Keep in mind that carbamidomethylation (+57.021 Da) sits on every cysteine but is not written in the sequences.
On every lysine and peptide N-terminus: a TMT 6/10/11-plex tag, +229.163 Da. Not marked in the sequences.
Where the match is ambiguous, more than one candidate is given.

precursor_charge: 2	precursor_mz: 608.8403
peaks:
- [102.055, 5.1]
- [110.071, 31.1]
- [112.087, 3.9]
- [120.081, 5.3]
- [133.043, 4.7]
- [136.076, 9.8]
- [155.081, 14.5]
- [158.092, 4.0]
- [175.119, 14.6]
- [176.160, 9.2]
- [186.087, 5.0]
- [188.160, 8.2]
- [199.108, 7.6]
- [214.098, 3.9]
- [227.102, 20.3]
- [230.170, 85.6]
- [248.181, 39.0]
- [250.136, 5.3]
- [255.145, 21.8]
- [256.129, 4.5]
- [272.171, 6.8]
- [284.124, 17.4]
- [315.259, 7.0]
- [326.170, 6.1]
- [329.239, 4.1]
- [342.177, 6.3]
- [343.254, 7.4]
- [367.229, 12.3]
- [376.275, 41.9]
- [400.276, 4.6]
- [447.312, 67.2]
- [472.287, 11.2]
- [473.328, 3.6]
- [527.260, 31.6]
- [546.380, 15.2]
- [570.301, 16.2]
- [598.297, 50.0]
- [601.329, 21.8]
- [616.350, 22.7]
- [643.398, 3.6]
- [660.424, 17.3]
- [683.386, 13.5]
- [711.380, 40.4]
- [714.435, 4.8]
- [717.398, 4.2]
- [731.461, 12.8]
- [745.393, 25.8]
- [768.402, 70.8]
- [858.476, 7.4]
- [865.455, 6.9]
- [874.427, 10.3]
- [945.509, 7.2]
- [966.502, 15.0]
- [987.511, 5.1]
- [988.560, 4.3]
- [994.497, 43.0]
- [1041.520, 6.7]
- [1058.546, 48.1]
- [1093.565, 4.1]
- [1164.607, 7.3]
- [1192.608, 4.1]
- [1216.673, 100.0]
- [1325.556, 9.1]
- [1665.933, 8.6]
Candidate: LGTDEISPR 99%
PTMs: only the fixed ones | Molecular formula: C49[13C]4H90N13[15N]O18 | Theoretical neutral mass: 1215.6662 Da | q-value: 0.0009 | Protein: Unconventional myosin-Ic (MYO1C, O00159) | Residues: 901-909 | Protein's organism: Homo sapiens | Observed mass: 1215.666 Da | Order taken from the database: T3-D4
Annotation: 175.119: y1+ | 272.171: y2+ | 472.287: y4+ | 601.329: y5+ | 874.427: y8+ | 343.254: b1+ | 400.276: b2+ | 616.350: b4+ | 745.393: b5+ | 858.476: b6+ | 945.509: b7+ | 158.092: y1-NH3+ | 255.145: y2-NH3+ | 342.177: y3-NH3+ | 315.259: a1+ | 473.328: a3+ | 717.398: a5+ | 1216.673: p+ | 102.055: immonium E | 112.087: immonium R-NH3 | 230.170: whole tag

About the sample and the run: Sample: Homo sapiens. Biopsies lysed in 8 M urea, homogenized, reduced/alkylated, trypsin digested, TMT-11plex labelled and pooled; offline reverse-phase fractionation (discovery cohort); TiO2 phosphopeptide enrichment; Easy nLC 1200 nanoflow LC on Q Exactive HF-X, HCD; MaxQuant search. The sample: material: esophageal biopsy; multiplexed: Barrett's esophagus, paired adjacent normal and non-Barrett's control biopsies. enzyme=trypsin. Measurements were performed with Q Exactive HF-X as the instrument. Where isotope peaks gave a fragment's charge, it was converted to its singly charged m/z.